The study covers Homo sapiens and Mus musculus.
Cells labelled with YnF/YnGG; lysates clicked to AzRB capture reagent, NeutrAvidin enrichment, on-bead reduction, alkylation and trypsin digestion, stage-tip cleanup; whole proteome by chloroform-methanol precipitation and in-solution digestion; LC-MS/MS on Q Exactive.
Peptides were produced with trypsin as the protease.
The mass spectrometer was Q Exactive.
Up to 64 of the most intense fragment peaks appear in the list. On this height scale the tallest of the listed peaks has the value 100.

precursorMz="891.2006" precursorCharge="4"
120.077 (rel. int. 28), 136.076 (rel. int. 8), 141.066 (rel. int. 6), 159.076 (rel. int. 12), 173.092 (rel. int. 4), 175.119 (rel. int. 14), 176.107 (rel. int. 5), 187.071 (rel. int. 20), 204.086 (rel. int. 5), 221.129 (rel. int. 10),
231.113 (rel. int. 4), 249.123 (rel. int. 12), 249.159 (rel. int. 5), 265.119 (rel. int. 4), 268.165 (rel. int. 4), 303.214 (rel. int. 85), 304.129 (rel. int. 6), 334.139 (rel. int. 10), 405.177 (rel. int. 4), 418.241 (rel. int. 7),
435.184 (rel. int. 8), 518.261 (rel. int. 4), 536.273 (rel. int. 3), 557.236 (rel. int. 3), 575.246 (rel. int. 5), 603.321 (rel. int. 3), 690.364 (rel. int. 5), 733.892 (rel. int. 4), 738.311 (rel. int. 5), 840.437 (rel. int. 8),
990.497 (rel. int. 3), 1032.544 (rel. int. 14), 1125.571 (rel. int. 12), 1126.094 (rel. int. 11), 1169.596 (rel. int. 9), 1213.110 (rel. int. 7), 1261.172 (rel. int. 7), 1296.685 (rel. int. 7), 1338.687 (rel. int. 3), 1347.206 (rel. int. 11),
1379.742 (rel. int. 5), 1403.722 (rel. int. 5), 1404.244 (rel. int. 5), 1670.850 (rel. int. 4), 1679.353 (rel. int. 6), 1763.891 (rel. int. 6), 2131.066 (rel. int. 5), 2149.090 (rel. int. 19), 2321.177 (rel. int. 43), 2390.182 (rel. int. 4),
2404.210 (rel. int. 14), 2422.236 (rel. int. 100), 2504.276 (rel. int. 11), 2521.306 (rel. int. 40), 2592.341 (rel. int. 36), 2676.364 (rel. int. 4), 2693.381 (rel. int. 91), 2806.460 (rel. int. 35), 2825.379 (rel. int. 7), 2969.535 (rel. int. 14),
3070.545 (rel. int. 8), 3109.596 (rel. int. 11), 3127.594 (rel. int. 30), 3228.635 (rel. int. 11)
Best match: GEFTGTYITAVTATSN[Ammonia-loss]EIKESPLHGTQNTINKR (10%) / GEFTGTYITAVTATSNEIKESPLHGTQNTIN[Ammonia-loss]KR (10%) / GEFTGTYITAVTATSNEIKESPLHGTQN[Ammonia-loss]TINKR (10%) / GEFTGTYITAVTATSNEIKESPLHGTQ[Ammonia-loss]NTINKR (5%) / something unlisted (65%)
Localization is not certain.
Observed mass: 3560.773 Da
Peak annotations under the best match:
imm(Y): 136.076
a2: 159.076
internal TA: 173.092
y1: 175.119
b2: 187.071
internal FT-CO: 221.129
internal FT-H2O: 231.113
internal FT: 249.123
internal TY: 265.119
y2: 303.214
b3: 334.139
b4: 435.184
b6-H2O: 575.246
b7-H2O: 738.311
y27³⁺: 990.497
y20²⁺: 1125.571
y23²⁺: 1261.172
y24²⁺: 1296.685
y25-NH3²⁺: 1338.687
y25²⁺: 1347.206
y26²⁺: 1403.722
y31-H2O²⁺: 1679.353
y19-H2O: 2131.066
y19: 2149.090
y21: 2321.177
y22-H2O: 2404.210
y22: 2422.236
y23-NH3: 2504.276
y23: 2521.306
y24: 2592.341
y25-NH3: 2676.364
y25: 2693.381
y26: 2806.460
y27: 2969.535
y28: 3070.545
y29-H2O: 3109.596
y29: 3127.594
y30: 3228.635